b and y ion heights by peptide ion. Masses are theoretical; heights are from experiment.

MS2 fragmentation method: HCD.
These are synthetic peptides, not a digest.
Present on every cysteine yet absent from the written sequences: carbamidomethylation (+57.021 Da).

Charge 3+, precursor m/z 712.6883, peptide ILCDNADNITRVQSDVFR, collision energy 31
175.119 (7) y1
227.175 (16) b2
322.187 (1) y2
387.206 (4) b3
421.256 (14) y3
503.775 (3) y8^2
536.283 (1) y4
554.299 (7) y9^2
610.841 (3) y10^2
623.315 (4) y5
667.862 (27) y11^2
725.376 (17) y12^2
751.373 (3) y6
760.894 (13) y13^2
800.891 (1) b14^2
817.916 (33) y14^2
850.442 (2) y7
875.429 (43) y15^2
955.445 (100) y16^2
1011.987 (17) y17^2

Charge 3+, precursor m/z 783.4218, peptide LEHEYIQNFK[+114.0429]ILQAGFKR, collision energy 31
175.119 (28) y1
243.134 (9) b2
303.214 (5) y2
380.193 (23) b3
410.245 (6) y7^2
466.787 (6) y8^2
507.304 (25) y4
509.235 (24) b4
578.341 (45) y5
587.856 (13) y9^2
661.391 (10) y10^2
672.299 (28) b5
706.399 (61) y6
708.849 (8) b10^2
718.412 (6) y11^2
765.391 (10) b11^2
782.441 (13) y12^2
785.383 (37) b6
819.484 (100) y7
913.441 (18) b7
920.515 (14) y14^2
932.568 (74) y8
985.036 (13) y15^2
1027.484 (16) b8
1053.566 (9) y16^2
1174.553 (16) b9
1174.705 (9) y9
1321.774 (6) y10

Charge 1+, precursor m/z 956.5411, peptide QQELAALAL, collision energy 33
203.139 (7) y2
257.124 (79) b2
386.167 (100) b3
499.251 (43) b4
570.288 (69) b5
641.325 (98) b6
754.409 (33) b7
825.446 (17) b8

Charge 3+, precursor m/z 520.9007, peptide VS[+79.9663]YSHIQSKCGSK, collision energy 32
147.113 (23) y1
234.145 (12) y2
267.074 (6) b2
291.166 (20) y3
451.197 (38) y4
454.237 (9) y8^2
522.766 (75) y9^2
566.282 (61) y10^2
579.292 (13) y5
647.814 (34) y11^2
666.324 (62) y6
731.313 (19) y12^2
794.383 (100) y7
907.467 (73) y8
1044.526 (13) y9

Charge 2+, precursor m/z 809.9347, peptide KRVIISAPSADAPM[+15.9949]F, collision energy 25
313.122 (4) y2
410.174 (100) y3
481.212 (20) y4
497.356 (4) b4
569.833 (3) b11^2
596.238 (1) y5
605.351 (7) b12^2
610.440 (9) b5
653.878 (8) b13^2
697.472 (3) b6
727.395 (27) b14^2
768.509 (24) b7
851.360 (17) y8
922.398 (3) y9
952.594 (2) b9
1009.430 (3) y10
1023.631 (5) b10
1122.514 (1) y11
1138.658 (21) b11
1209.695 (57) b12

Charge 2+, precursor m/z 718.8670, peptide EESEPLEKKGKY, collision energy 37
182.081 (7) y1
259.092 (47) b2
310.176 (11) y2
346.124 (16) b3
367.198 (19) y3
433.261 (4) y7^2
475.167 (4) b4
481.787 (54) y8^2
495.293 (50) y4
589.824 (5) y10^2
623.388 (40) y5
628.330 (5) b11^2
752.430 (30) y6
865.514 (20) y7
962.567 (100) y8
1091.609 (5) y9
1178.642 (13) y10